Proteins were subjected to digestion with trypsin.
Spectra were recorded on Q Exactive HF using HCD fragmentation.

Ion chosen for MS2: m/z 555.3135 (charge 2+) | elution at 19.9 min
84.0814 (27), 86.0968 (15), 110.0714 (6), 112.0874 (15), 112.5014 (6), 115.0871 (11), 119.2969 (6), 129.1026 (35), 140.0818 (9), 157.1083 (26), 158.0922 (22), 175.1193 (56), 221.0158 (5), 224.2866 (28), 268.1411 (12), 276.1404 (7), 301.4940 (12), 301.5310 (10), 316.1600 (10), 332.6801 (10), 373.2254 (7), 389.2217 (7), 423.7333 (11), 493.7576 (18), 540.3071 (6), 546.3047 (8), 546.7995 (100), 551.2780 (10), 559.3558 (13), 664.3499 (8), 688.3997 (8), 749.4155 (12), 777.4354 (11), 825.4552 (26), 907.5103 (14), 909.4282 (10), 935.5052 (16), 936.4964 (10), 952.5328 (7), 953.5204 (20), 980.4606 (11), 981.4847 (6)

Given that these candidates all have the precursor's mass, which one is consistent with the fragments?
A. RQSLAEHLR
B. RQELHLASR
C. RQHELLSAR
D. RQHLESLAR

Answer: C (RQHELLSAR).

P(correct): 0.99
Fragment annotation: y(1) (175.1193), y(5) (559.3558), y(6) (688.3997), y(7) (825.4552), y(8) (953.5204), b(4)^2+ (276.1404), b(5) (664.3499), b(5)^2+ (332.6801), b(6) (777.4354), b(6)^2+ (389.2217), b(8) (935.5052), y(1)-H2O (157.1083), y(1)-NH3 (158.0922), y(3)-NH3 (316.1600), y(8)-NH3 (936.4964), b(2)-NH3 (268.1411), b(7)-H2O^2+ (423.7333), a(8) (907.5103), parent-H2O^2+ (546.3047), parent-NH3^2+ (546.7995), immonium L/I (86.0968), immonium H (110.0714), immonium R-NH3 (112.0874)